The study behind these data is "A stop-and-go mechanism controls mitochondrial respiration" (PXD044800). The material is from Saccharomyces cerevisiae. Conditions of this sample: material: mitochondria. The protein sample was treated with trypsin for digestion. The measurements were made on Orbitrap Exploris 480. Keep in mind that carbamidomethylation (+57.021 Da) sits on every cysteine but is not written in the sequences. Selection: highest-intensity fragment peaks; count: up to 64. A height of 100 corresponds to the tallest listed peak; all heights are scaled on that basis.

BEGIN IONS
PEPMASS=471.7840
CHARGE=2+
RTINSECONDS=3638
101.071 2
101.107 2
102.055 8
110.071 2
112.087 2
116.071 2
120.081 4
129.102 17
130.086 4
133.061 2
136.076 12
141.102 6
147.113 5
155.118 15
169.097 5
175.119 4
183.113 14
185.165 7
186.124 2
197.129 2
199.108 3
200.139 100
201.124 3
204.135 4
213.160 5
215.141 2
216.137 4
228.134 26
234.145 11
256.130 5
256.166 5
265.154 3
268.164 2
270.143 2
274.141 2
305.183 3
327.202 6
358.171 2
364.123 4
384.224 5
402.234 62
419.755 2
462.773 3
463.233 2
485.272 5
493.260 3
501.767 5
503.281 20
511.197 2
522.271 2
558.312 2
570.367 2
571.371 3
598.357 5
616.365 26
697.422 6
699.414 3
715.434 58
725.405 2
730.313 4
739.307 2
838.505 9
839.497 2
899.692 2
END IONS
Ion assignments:
ion	m/z
a2	200.139
y4	402.234
y7	715.434
b2	228.134
y6	616.365
y5	503.281
y1-H2O	129.102
y2	234.145
int. IV-CO	185.165
b3	327.202
int. PA-CO	141.102
y7-H2O	697.422
y5-H2O	485.272
int. PAS	256.130
y1	147.113
int. IV	213.160
y4-H2O	384.224
y6-H2O	598.357
int. PA	169.097
y1-NH3	130.086
y2-H2O	216.137
y3	305.183
int. TP	199.108
int. TPA	270.143
imm K	101.107
int. LT	215.141
int. LT-H2O	197.129
Suggested sequence: NIVLTPASK
Match confidence: 99%
Theoretical neutral mass: 941.5546 Da; Mass error: -1.2 ppm; Share of listed intensity explained: 74%; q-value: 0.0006; Protein match: ATPase expression protein 1, mitochondrial (AEP1, P32493); Position in protein: 127-135; Protein's organism: Saccharomyces cerevisiae; Neutral mass: 941.553 Da